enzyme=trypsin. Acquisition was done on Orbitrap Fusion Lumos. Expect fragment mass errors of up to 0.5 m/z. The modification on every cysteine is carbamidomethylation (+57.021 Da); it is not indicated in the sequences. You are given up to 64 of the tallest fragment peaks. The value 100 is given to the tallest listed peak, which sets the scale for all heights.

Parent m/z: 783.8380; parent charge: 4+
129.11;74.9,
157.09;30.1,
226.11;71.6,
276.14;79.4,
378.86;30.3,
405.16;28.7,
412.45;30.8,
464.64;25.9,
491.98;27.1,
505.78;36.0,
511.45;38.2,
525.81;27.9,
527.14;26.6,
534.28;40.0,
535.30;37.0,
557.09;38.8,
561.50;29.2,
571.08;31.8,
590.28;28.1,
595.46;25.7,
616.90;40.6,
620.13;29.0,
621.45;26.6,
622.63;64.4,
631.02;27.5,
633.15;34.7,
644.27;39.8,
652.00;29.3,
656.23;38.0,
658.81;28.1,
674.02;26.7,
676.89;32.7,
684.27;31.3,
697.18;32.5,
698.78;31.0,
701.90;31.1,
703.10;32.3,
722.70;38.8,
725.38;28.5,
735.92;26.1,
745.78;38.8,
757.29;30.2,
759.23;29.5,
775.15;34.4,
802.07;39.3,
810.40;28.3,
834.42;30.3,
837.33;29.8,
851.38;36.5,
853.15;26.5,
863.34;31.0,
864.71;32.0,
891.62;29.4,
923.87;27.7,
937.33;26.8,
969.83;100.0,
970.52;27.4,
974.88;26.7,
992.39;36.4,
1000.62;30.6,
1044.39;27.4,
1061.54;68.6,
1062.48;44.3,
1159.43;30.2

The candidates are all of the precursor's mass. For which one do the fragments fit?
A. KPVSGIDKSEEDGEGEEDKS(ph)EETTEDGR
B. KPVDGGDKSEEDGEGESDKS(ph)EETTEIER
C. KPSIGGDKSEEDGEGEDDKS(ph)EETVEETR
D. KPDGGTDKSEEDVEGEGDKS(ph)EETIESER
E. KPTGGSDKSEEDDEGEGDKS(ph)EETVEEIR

Answer: C (KPSIGGDKSEEDGEGEDDKS(ph)EETVEETR).

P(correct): 0.90
Lower-ranked matches: KPSIGGDKSEEDGEGEDDKSEET(ph)VEETR, probability 0.10
Labelled peaks (best match):
157.09 → y1-H2O or b3++
226.11 → b2
276.14 → y2
405.16 → y3
534.28 → y4
595.46 → y10-H3PO4++
633.15 → y5
644.27 → y10++
658.81 → b19+++
701.90 → y11++
757.29 → b21+++
863.34 → y7
923.87 → b18++
992.39 → y8
1159.43 → y9